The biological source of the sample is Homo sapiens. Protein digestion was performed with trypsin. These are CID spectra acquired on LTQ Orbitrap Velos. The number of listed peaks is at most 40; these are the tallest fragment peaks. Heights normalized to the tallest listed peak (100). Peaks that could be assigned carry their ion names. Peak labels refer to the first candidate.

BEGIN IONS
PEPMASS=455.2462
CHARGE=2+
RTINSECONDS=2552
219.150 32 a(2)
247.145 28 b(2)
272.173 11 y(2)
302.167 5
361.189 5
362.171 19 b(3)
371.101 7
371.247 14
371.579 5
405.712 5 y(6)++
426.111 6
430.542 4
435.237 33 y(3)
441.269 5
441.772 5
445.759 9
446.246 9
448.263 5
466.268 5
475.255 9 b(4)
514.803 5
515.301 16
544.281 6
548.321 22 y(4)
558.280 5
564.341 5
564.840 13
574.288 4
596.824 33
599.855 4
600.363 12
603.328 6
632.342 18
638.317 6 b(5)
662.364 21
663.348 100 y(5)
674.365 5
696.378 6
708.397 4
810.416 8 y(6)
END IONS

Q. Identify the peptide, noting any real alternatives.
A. VFN[+0.9840]LYPR (secure, 98%)

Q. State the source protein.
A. Dihydropyrimidinase-related protein 2 (DPYSL2, Q16555), residues 391 to 397.

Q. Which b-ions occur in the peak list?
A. b2, b3, b4 and b5.

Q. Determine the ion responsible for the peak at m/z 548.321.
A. The signal at m/z 548.321 corresponds to y(4), namely the last 4 residues (LYPR), charge 1+.

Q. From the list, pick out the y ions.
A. y2, y3, y4, y5 and y6.